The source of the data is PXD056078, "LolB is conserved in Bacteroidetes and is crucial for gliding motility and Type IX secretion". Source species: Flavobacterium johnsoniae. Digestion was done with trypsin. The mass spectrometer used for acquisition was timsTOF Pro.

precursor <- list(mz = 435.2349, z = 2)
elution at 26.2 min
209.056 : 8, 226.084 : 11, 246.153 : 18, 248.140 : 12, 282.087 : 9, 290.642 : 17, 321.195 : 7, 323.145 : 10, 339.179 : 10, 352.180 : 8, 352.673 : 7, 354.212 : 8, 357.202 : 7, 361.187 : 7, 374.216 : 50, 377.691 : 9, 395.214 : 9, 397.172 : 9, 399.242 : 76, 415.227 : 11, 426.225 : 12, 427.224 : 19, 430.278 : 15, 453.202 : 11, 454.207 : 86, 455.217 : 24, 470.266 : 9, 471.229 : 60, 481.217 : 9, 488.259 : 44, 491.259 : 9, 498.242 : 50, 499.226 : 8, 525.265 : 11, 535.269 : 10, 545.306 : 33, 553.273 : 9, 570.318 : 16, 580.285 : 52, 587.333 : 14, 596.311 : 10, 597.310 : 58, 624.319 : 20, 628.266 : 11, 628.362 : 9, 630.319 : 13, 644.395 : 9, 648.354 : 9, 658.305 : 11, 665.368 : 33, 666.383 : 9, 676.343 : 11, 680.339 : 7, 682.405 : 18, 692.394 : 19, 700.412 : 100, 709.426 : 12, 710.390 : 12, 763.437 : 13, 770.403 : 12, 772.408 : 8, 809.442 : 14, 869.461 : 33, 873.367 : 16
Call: no reliable match